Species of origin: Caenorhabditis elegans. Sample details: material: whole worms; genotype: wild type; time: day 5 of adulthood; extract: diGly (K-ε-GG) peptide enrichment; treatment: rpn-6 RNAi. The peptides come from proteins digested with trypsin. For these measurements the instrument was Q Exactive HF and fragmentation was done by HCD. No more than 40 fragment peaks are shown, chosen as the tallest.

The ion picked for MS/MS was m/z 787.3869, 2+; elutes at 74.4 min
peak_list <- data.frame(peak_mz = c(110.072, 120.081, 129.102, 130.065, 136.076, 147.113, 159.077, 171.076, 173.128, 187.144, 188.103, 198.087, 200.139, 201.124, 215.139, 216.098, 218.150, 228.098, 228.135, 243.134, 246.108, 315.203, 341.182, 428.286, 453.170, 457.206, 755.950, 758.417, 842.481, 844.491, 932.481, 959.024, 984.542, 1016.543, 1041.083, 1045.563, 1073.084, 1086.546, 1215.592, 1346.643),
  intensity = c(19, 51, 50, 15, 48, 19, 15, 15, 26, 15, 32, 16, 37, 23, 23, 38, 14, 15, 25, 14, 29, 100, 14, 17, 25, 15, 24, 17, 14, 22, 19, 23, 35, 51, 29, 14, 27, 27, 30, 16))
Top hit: TGSLEEDWDLLPAK, probability 90%
Monoisotopic mass: 1572.7672 Da
Share of listed intensity explained: 38%
Bonds covered: 9 of 13
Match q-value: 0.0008
Neutral mass: 1572.759 Da
Interpreted peaks:
m/z 129.10: y1-H2O+
m/z 147.11: y1+
m/z 159.08: b2+
m/z 200.14: y2-H2O+
m/z 201.12: y2-NH3+
m/z 218.15: y2+
m/z 228.10: b3-H2O+
m/z 246.11: b3+
m/z 315.20: y3+
m/z 341.18: b4-H2O+
m/z 428.29: y4+
m/z 842.48: y7+
m/z 1086.55: y9+
m/z 1215.59: y10+